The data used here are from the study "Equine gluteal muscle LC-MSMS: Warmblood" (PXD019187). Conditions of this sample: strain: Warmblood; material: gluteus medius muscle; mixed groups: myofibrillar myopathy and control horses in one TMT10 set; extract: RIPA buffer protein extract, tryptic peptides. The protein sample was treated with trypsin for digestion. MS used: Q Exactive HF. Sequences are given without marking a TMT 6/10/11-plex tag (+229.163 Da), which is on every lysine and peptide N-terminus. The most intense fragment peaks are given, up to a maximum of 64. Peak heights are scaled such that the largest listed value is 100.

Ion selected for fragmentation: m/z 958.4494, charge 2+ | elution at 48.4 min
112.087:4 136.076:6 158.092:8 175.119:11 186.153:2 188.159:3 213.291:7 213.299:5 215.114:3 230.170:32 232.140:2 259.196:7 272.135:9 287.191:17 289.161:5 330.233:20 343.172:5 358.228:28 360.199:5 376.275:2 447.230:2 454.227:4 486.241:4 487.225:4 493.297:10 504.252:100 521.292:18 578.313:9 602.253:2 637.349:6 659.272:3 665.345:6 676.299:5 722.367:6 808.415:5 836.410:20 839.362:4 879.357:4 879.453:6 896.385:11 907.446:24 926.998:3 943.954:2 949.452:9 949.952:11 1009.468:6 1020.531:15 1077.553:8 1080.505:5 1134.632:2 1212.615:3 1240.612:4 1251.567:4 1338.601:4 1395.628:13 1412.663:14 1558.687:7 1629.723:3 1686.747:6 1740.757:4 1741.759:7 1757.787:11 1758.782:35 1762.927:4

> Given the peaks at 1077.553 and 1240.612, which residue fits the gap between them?
That is a gap of 163.059, so it matches tyrosine (Y) (residue mass 163.063).

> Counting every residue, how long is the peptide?
Length: 19 residues.

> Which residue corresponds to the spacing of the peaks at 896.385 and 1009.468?
A difference of 113.083 is observed; it matches leucine or isoleucine (L/I), residue mass 113.084.

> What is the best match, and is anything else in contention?
GAYGSGNALGYGDGSAGGR
Conf.: secure

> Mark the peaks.
ion	m/z
y_6	504.252
intact tag	230.170
b_2	358.228
b_8	907.446
b_7	836.410
a_2	330.233
b_3	521.292
b_1	287.191
b_9	1020.531
b_13	1412.663
y_16	1395.628
precursor-NH3^2	949.952
y_10	896.385
y_1	175.119
a_3	493.297
b_4	578.313
y_3-NH3	272.135
precursor-H2O^2	949.452
b_10	1077.553
y_1-NH3	158.092
y_17	1558.687
a_1	259.196
y_11	1009.468
b_6	722.367
immonium Y	136.076
a_8	879.453
b_5	665.345
a_5	637.349
y_4-NH3	343.172
y_3	289.161
a_7	808.415
y_4	360.199
y_12	1080.505
y_8	676.299
immonium R-NH3	112.087
y_6-NH3	487.225
y_14	1251.567
y_6-H2O	486.241
y_9	839.362
y_10-NH3	879.357
y_15	1338.601
b_11	1240.612
y_18	1629.723
a_11	1212.615
y_8-NH3	659.272
y_2-NH3	215.114
y_7-NH3	602.253
y_5	447.230
y_2	232.140